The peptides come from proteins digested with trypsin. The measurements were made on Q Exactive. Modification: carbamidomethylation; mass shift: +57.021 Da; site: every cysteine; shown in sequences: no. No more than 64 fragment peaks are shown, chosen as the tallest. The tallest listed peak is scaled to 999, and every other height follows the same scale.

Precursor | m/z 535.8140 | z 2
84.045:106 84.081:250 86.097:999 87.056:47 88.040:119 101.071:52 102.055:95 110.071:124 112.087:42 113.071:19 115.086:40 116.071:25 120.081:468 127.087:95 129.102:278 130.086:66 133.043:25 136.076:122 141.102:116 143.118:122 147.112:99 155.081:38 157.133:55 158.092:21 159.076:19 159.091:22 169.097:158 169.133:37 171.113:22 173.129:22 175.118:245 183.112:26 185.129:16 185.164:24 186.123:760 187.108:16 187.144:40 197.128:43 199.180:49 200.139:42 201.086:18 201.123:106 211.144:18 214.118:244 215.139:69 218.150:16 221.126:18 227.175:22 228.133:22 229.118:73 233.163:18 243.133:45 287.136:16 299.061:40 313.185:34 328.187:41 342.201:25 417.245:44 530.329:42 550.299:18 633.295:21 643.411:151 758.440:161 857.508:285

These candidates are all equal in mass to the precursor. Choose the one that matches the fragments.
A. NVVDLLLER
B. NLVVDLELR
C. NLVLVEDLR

Choice A (NVVDLLLER). Matched b and y ions by option: 8 for A, 4 for B and 2 for C.

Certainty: 99%
Annotated peaks:
| m/z | ion |
|---|---|
| 84.045 | imm. E-H2O |
| 86.097 | imm. L/I |
| 87.056 | a1 |
| 88.040 | imm. D |
| 102.055 | imm. E |
| 112.087 | imm. R-NH3 |
| 158.092 | y1-NH3 |
| 175.118 | y1 |
| 186.123 | a2 |
| 199.180 | LL-CO internal |
| 201.123 | DL-CO internal |
| 214.118 | b2 |
| 215.139 | LE-CO internal |
| 227.175 | LL internal |
| 229.118 | DL internal |
| 243.133 | LE internal |
| 287.136 | y2-NH3 |
| 313.185 | b3 |
| 328.187 | VDL internal |
| 342.201 | DLL internal |
| 417.245 | y3 |
| 530.329 | y4 |
| 643.411 | y5 |
| 758.440 | y6 |
| 857.508 | y7 |